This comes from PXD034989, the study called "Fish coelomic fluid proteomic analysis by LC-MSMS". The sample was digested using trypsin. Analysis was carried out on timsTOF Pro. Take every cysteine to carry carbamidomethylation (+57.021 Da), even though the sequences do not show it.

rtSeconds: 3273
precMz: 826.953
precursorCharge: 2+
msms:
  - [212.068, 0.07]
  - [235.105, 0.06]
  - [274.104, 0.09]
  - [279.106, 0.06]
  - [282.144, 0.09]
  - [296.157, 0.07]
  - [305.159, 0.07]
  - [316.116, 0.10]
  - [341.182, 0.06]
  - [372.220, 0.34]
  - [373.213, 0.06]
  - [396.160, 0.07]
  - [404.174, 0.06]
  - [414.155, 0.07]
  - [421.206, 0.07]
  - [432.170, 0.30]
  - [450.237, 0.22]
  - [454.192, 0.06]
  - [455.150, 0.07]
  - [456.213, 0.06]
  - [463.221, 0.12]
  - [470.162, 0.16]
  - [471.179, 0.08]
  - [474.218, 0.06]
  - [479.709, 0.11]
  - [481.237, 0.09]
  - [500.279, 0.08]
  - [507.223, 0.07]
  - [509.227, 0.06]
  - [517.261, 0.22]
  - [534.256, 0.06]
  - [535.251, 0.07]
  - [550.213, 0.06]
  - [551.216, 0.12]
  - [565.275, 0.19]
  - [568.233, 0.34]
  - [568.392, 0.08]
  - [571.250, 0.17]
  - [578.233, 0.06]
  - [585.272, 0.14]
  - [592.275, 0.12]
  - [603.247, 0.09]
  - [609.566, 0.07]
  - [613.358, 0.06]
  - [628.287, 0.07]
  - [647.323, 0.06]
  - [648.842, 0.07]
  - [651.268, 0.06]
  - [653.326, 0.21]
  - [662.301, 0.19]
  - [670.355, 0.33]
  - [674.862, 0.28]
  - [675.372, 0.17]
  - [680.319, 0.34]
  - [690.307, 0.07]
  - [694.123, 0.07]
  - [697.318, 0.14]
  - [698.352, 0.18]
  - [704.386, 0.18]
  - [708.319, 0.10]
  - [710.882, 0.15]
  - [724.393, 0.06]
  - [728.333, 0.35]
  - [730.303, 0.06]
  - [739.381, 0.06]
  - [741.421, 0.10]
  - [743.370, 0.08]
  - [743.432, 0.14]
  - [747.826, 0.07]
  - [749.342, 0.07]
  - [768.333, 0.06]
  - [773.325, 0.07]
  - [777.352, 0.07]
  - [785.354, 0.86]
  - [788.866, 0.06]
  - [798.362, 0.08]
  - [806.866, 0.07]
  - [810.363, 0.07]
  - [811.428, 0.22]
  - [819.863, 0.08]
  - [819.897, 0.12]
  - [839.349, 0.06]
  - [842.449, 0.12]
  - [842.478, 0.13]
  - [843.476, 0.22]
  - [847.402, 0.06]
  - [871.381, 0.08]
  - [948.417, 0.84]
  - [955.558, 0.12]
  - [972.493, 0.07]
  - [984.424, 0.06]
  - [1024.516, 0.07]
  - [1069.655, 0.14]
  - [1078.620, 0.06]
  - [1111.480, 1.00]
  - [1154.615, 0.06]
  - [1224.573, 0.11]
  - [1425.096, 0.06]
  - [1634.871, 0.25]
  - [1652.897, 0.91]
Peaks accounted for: [(372.220, "y(3)"), (500.279, "y(4)"), (613.358, "y(5)"), (741.421, "y(6)"), (842.478, "y(7)"), (955.558, "y(8)"), (585.272, "b(6)"), (698.352, "b(7)"), (811.428, "b(8)"), (724.393, "y(6)-NH3"), (675.372, "y(12)-H2O(2+)"), (704.386, "y(13)-NH3(2+)"), (454.192, "b(5)-NH3"), (568.233, "b(6)-NH3"), (1652.897, "precursor")]
Best hit: IDGGQNLITQIQPQK
ID confidence: 90%
Intensity explained: 21% | Cleavages seen: 7 of 14